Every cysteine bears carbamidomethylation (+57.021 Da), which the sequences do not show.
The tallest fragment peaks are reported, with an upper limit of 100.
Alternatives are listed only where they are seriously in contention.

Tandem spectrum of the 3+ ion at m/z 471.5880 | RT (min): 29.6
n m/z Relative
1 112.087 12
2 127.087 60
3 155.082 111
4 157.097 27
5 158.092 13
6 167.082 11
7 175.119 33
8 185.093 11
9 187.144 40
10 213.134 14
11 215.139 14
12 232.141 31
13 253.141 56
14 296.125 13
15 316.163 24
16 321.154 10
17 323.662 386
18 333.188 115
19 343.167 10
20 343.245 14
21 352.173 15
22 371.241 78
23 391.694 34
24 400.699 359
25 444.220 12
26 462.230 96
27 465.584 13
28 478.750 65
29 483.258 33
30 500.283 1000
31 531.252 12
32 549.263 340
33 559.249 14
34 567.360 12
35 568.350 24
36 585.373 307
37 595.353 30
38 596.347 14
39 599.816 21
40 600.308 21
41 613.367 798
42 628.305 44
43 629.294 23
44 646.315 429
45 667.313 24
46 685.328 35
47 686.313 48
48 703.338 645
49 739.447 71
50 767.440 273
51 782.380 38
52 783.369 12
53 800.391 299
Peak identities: 175.119 is y1, 232.141 is y2, 333.188 is y3, 462.230 is y4, 549.263 is y5, 646.315 is y6, 323.662 is y6++, 703.338 is y7, 352.173 is y7++, 800.391 is y8, 400.699 is y8++, 371.241 is b3, 500.283 is b4, 613.367 is b5, 767.440 is b7, 158.092 is y1-NH3, 316.163 is y3-NH3, 444.220 is y4-H2O, 531.252 is y5-H2O, 628.305 is y6-H2O, 629.294 is y6-NH3, 685.328 is y7-H2O, 686.313 is y7-NH3, 343.167 is y7-H2O++, 782.380 is y8-H2O, 783.369 is y8-NH3, 391.694 is y8-H2O++, 483.258 is b4-NH3, 595.353 is b5-H2O, 343.245 is a3, 585.373 is a5, 739.447 is a7, 465.584 is precursor-H2O+++, 127.087 is internal-PG-CO, 155.082 is internal-PG, 157.097 is internal-PS-CO, 167.082 is internal-PS-H2O, 185.093 is internal-PS, 187.144 is internal-TL-CO, 215.139 is internal-TL, 112.087 is imm R-NH3
Proposed sequence: RTLELPGPSETGR - 99%
Modified residues: none
Theoretical neutral mass: 1411.7419 Da
Precursor mass error: +0.2 ppm
Protein match: Zinc finger and BTB domain-containing protein 44 (ZBTB44, Q8NCP5)
Protein positions: 252-264
Protein's organism: Homo sapiens

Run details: The origin of the sample is Homo sapiens. The fragments were produced by HCD.